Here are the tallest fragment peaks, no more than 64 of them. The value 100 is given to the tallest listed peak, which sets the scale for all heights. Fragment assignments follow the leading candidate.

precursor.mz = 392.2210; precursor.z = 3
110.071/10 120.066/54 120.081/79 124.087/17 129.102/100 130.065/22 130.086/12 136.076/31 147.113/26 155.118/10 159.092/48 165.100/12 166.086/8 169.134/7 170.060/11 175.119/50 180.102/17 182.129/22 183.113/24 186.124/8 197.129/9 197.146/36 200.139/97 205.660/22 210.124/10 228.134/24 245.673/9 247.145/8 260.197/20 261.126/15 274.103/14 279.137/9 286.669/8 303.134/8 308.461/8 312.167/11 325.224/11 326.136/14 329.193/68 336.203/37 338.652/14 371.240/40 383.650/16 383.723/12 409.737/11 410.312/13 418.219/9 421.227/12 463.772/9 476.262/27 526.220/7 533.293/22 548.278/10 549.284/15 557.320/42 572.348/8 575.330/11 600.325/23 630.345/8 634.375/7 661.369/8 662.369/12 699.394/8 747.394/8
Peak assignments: {"175.119": "y1 +R", "329.193": "y3 +PG", "165.100": "y3++", "476.262": "y4 +F", "575.330": "y5 +V", "600.325": "b4", "699.394": "b5 +V", "312.167": "y3-NH3", "120.081": "immonium F", "159.092": "immonium W"}
Candidates:
  RKWEVFPGR	99%
Formula: C55H83N17O12; Calculated monoisotopic mass: 1173.6407 Da; Explained intensity: 25%; Bond coverage: 4 of 8; Stretches of unproven order: R1-E4, P7-G8

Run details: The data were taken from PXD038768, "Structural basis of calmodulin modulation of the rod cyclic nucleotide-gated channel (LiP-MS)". Species sampled: Bos taurus. Conditions of this sample: material: rod outer segment membranes. The proteins underwent trypsin digestion. These are HCD spectra acquired on Orbitrap Exploris 480.